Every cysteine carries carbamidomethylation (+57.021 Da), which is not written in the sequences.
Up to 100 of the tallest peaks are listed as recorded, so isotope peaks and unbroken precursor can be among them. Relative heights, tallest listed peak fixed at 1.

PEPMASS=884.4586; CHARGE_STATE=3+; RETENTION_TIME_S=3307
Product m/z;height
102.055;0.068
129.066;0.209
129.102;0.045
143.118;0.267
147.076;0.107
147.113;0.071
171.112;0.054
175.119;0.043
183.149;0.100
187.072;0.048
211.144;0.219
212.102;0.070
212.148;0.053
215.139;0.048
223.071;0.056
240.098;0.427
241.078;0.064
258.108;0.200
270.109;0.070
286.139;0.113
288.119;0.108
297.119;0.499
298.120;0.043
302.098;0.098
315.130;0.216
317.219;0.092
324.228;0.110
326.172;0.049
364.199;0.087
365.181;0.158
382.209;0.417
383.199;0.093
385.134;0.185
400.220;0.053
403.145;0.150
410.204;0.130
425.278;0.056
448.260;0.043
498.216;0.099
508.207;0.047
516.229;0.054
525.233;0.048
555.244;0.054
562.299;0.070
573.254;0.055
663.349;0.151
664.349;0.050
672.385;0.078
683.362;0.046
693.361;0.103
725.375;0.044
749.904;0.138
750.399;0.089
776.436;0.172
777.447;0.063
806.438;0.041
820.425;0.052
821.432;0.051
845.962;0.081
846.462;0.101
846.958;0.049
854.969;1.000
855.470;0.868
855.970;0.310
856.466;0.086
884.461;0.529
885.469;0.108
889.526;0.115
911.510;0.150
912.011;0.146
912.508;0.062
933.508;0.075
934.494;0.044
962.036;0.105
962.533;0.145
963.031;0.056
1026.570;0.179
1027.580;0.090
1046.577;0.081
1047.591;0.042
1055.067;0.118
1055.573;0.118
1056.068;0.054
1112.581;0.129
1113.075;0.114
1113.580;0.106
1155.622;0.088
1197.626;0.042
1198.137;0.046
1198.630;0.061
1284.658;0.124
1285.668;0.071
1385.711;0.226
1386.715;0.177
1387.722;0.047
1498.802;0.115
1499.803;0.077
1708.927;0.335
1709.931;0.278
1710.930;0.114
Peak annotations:
147.113 y1 +K
317.219 y3 +GL
448.260 y4 +M
562.299 y5 +N
663.349 y6 +T
776.436 y7 +L
889.526 y8 +L
1026.570 y9 +H
1155.622 y10 +E
1284.658 y11 +E
1385.711 y12 +T
693.361 y12(2+)
1498.802 y13 +L
749.904 y13(2+)
806.438 y14(2+) +L
1708.927 y15 +P
854.969 y15(2+)
911.510 y16(2+) +L
962.036 y17(2+) +T
1055.067 y19(2+) +GE
1112.581 y20(2+) +D
1197.626 y22(2+) +GI
258.108 b2 +EQ
315.130 b3 +G
129.102 y1-H2O
845.962 y15-H2O(2+)
846.462 y15-NH3(2+)
240.098 b2-H2O
297.119 b3-H2O
410.204 b4-H2O
525.233 b5-H2O
102.055 a1
884.461 precursor(3+)
143.118 int. GI-CO
171.112 int. GI
183.149 int. LP-CO
187.072 int. GE
211.144 int. LP
215.139 int. TL
270.109 int. GET-H2O
286.139 int. GID
288.119 int. GET
302.098 int. DGE
324.228 int. LPL
403.145 int. DGET
425.278 int. TLPL
683.362 int. PLLTEE
212.148 int. LP 13C
298.120 b3-H2O 13C
664.349 y6 13C
750.399 y13(2+) 13C
777.447 y7 13C
846.958 y15-NH3(2+) 13C
855.470 y15(2+) 13C
855.970 y15(2+) 13C2
856.466 y15(2+) 13C3
912.011 y16(2+) 13C
912.508 y16(2+) 13C2
962.533 y17(2+) 13C
963.031 y17(2+) 13C2
1027.580 y9 13C
1055.573 y19(2+) 13C
1056.068 y19(2+) 13C2
1113.075 y20(2+) 13C
1113.580 y20(2+) 13C2
1198.137 y22(2+) 13C
1198.630 y22(2+) 13C2
1285.668 y11 13C
1386.715 y12 13C
1387.722 y12 13C2
1499.803 y13 13C
1709.931 y15 13C
1710.930 y15 13C2
Likeliest peptide: EQGIDGETLPLLTEEHLLTNMGLK
ID confidence: very high, 99%
Modifications: none; Chemical formula: C115H191N29O40S; Theoretical neutral mass: 2650.3524 Da; Precursor error: +0.6 ppm; Order not shown by the fragments: E1-Q2, G6-E7, G22-L23

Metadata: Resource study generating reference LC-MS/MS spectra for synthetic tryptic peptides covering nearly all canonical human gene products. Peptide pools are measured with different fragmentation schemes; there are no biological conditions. Sample conditions: run type: standard. Ions fragmented via HCD. The peptides are synthetic standards.